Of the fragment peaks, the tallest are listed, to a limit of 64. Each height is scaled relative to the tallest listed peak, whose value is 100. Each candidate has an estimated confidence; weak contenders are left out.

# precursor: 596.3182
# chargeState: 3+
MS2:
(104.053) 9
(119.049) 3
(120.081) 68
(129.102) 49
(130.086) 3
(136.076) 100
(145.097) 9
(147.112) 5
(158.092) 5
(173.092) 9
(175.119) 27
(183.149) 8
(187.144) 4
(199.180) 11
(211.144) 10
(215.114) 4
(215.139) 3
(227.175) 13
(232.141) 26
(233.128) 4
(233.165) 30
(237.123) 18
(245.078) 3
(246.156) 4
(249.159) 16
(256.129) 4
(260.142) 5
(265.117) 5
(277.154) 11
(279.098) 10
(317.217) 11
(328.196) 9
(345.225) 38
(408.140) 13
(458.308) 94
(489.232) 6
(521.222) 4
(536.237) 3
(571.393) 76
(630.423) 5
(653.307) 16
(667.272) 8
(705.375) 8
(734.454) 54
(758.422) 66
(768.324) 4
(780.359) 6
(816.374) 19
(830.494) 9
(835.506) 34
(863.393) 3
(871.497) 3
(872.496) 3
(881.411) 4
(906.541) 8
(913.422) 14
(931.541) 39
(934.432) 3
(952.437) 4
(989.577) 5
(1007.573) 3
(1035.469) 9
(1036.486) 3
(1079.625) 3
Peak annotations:
y1	175.119
y2	232.141
y3	345.225
y4	458.308
y5	571.393
y6	734.454
y7	835.506
y8	906.541
b2	260.142
b5	667.272
b6	780.359
b7	881.411
b8	952.437
y1-NH3	158.092
y2-NH3	215.114
y3-NH3	328.196
y9-H2O	989.577
b7-H2O	863.393
b8-H2O	934.432
b9-H2O	1035.469
internal TA-CO	145.097
internal TA	173.092
internal IT-CO	187.144
internal LL-CO	199.180
internal IT	215.139
internal LL	227.175
internal TY-CO	237.123
internal DE	245.078
internal YL-CO	249.159
internal TY	265.117
internal YL	277.154
internal YD	279.098
internal YDE	408.140
internal YDEI	521.222
internal KYDE	536.237
immonium M	104.053
immonium Y	136.076
Hits:
#1 MKYDEITATYLLLGR [99%]
Mods: none | Calculated mass: 1785.9335 Da | Explained intensity: 62% | Cleavages seen: 11 of 14 | Neutral mass: 1785.933 Da | Stretches of unproven order: M1-K2, Y3-E5

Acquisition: The biological material was derived from Homo sapiens. Experimental condition: strain: MCF7; material: whole cell lysate; extract: affinity pull-down on immobilised UNC0965 (biotinylated UNC0638). Digestion enzyme: trypsin. The mass spectrometer was Q Exactive. Multiply charged fragments may be listed at their singly charged m/z, since the data were charge-deconvoluted.